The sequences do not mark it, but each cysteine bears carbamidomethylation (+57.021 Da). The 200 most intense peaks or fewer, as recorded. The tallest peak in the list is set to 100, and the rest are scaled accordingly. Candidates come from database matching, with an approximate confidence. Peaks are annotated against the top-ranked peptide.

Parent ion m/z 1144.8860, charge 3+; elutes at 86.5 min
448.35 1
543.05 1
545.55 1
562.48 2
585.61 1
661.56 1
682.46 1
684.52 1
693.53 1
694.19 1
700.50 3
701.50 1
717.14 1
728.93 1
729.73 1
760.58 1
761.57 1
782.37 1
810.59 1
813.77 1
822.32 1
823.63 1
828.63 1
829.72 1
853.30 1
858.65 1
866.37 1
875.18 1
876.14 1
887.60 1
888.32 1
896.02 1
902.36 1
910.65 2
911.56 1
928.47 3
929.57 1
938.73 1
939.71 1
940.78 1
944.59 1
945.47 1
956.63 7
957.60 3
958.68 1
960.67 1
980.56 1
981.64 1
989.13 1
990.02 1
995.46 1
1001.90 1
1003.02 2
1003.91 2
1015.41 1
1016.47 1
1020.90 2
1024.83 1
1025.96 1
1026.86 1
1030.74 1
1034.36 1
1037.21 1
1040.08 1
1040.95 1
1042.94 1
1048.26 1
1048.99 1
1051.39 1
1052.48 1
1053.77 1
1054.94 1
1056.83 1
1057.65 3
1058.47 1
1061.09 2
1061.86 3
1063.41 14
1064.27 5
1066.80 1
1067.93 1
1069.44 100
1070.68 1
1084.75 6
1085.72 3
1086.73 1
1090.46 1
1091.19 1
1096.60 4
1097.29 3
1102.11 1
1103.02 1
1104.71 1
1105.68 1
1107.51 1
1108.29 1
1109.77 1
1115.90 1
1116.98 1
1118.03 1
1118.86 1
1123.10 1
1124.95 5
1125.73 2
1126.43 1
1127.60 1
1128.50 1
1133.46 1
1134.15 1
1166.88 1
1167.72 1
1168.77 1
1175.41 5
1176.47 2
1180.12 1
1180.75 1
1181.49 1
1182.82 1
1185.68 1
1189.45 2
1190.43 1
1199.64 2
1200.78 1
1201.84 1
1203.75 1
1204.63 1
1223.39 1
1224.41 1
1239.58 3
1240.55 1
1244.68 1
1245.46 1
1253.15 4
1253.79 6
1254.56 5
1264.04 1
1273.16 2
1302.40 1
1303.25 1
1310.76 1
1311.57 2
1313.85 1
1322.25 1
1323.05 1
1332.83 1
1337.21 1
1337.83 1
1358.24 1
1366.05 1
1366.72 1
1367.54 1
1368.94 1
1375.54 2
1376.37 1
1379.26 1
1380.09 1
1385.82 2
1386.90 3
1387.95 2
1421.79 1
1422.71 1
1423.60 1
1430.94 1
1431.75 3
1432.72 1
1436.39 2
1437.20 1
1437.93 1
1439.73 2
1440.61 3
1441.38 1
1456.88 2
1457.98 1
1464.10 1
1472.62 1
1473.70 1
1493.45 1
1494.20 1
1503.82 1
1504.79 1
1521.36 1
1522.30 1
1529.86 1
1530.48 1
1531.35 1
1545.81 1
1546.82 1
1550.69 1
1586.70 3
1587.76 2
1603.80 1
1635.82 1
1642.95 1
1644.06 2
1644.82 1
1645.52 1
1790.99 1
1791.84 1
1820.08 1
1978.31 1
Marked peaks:
y9	956.63
y10	1084.75
y11	1199.64
y12	1385.82
y13	1456.88
y19^2	1124.95
y20^2	1189.45
y21^2	1253.15
y25^3	1003.02
b8	928.47
b12	1431.75
b19^2	1175.41
b23^2	1386.90
b27^2	1586.70
b28^2	1644.06
b8 iso1	929.57
y9 iso1	957.60
y10 iso1	1085.72
y11 iso1	1200.78
b12 iso1	1432.72
y13 iso1	1457.98
Call: LDPTKEEDKEFVNNMWAWDKPVVVNGEDK
Chance of being right: 99%
Close rivals: none close
Calculated monoisotopic mass: 3431.6344 Da
Explained intensity: 19%
Cleavages seen: 13 of 28
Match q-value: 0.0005
From protein: Elongation factor 1-gamma 2 (TEF4, P36008)
Residues the ladder does not order: L1-T4, K5-D8, F11-V12, N13-W16, P21-V23, V24-E27

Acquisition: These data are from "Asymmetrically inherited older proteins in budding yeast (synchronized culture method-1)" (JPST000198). Sample origin: Saccharomyces cerevisiae. Sample conditions: material: mother cells; treatment: alpha-factor synchronization; time: one cell cycle after G1 release; fraction: fraction 3. The protease here was trypsin. Instrument for these spectra: LTQ Orbitrap. Fragment tolerance: 0.5 m/z.